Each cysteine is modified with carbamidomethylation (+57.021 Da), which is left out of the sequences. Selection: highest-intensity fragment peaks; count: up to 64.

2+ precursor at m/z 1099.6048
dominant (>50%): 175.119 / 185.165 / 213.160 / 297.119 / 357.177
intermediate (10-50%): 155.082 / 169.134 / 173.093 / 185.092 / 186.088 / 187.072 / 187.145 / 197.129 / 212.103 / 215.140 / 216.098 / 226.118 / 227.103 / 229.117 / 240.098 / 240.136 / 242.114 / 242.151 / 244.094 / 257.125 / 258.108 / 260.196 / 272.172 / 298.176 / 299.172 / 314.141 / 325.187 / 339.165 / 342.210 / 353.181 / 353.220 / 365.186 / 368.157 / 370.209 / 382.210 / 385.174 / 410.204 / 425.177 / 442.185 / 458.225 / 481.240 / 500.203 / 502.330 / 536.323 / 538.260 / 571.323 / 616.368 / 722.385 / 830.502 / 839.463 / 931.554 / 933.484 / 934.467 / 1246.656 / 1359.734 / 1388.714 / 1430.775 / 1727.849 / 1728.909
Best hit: LVEQGAGLAIGEETTLNELLK
Est. probability: 99%
Competing matches: none found
PTMs: none | Chemical formula: C96H164N24O34 | Precursor mass error: +4.9 ppm | Backbone bonds with an ion: 9 of 20 | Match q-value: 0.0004 | Taxon: Chlamydomonas reinhardtii | Order taken from the database: L1-V2, E3-L8, G11-E13, T15-L16, E18-L19, L20-K21
Identified fragments: 260.196 = y2+; 502.330 = y4+; 616.368 = y5+; 830.502 = y7+; 931.554 = y8+; 1246.656 = y11+; 1359.734 = y12+; 1430.775 = y13+; 213.160 = b2+; 839.463 = b9+; 185.165 = a2+; 186.088 = GAG internal; 242.151 = AGL internal; 257.125 = QGA internal; 299.172 = GAGL internal; 339.165 = VEQ-H2O internal; 357.177 = VEQ internal; 458.225 = TLNE internal

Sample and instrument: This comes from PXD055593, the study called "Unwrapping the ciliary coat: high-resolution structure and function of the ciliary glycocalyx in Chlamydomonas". organism=Chlamydomonas reinhardtii. Sample conditions: strain: M32; genotype: wild type; material: isolated cilia. The peptides come from proteins digested with trypsin. The spectra come from Q Exactive HF, and fragmentation was by HCD.